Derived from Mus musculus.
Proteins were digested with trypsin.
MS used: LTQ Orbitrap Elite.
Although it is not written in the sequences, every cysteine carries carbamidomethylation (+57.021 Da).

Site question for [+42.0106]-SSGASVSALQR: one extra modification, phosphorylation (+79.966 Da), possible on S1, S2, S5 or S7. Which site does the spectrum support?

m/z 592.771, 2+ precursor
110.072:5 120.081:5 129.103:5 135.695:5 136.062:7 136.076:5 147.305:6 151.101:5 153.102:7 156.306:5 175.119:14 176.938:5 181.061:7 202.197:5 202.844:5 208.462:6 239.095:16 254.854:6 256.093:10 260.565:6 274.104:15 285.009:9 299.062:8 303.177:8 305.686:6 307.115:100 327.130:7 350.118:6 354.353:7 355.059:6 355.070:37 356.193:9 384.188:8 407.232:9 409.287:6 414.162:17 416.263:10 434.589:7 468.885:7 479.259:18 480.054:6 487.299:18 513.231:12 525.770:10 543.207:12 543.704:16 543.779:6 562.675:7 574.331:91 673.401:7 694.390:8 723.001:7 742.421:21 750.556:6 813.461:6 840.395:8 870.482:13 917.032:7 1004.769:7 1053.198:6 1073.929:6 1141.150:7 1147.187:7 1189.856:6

Localized to S5: [+42.0106]-SSGAS[+79.9663]VSALQR. y5 at 574.331 and y6 at 673.401 can be explained by S5 but not by S7. S5, not S2, is consistent with b3 at 274.104 and y7 at 840.395. Looking at b3 at 274.104 and y7 at 840.395, the match is with S5, not with S1.

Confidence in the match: 99%
Fragment matches: 175.119: y1; 256.093: b3-H2O; 274.104: b3; 303.177: y2; 327.130: b4-H2O; 407.232: y8-H3PO4²⁺; 414.162: b5-H3PO4; 416.263: y3; 479.259: y10-H3PO4²⁺; 487.299: y4; 513.231: b6-H3PO4; 543.779: parent-H3PO4²⁺; 574.331: y5; 673.401: y6; 742.421: y7-H3PO4; 813.461: y8-H3PO4; 840.395: y7; 870.482: y9-H3PO4